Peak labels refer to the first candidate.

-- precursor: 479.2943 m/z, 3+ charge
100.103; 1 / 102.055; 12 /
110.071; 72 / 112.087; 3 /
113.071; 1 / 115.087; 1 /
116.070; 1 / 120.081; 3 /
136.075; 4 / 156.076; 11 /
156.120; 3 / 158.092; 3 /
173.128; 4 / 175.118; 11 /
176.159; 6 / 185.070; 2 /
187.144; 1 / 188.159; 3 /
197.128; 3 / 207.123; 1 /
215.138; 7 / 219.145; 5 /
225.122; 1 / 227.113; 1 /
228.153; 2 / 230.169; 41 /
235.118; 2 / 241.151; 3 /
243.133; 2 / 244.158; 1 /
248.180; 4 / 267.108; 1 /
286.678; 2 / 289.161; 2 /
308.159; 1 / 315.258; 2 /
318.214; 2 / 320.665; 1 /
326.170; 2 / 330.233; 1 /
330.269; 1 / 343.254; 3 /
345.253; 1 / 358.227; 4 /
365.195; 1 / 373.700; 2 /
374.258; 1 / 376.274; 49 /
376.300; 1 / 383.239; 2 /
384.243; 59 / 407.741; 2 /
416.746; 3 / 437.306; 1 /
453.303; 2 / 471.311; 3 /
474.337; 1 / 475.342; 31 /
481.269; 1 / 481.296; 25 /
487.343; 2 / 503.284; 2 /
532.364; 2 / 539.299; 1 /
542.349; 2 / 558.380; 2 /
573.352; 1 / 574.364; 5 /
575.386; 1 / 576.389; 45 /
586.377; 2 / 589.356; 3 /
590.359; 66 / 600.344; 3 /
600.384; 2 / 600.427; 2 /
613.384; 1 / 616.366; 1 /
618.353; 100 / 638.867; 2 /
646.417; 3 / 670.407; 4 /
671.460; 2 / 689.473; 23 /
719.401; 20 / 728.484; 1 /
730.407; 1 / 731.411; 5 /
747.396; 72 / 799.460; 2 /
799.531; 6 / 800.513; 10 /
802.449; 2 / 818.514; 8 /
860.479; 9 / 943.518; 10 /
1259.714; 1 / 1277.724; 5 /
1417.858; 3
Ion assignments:
ion	m/z
y1	376.274
y2	475.342
y3	576.389
y4	689.473
y5	818.514
b2	384.243
b3	481.296
b4	618.353
b5	747.396
b6	860.479
b7^2	481.269
y3-H2O	558.380
y4-H2O	671.460
y5-H2O	800.513
b4-H2O	600.344
b5-H2O^2	365.195
b7-H2O	943.518
a3	453.303
a4	590.359
a5	719.401
internal LT-CO	187.144
internal LT-H2O	197.128
internal PH-CO	207.123
internal LT	215.138
internal EL-H2O	225.122
internal PH	235.118
internal EL	243.133
internal HE	267.108
immonium E	102.055
immonium H	110.071
whole tag	230.169
Candidate: (+229.16)-PGPHELTVK(+229.16) (very high, 99%)
Error: +0.7 ppm | Share of listed intensity explained: 80% | Bond coverage: 7 of 8 | Protein: Calponin-homology (CH) domain-containing protein (NEMVEDRAFT_v1g239614, A7RNL3) | Residues: 2033-2041 | Taxon: Nematostella vectensis | Neutral mass: 1434.861 Da | Specificity: one end was not made by the enzyme | Residues the ladder does not order: P1-G2

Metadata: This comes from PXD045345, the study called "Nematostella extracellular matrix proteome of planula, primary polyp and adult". Sample species: Nematostella vectensis. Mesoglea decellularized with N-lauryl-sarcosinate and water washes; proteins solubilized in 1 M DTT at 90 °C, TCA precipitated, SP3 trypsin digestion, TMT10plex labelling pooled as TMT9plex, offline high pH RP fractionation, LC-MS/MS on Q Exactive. Sample conditions: material: decellularized mesoglea (extracellular matrix). Protease for the digest: trypsin. The instrument was Q Exactive.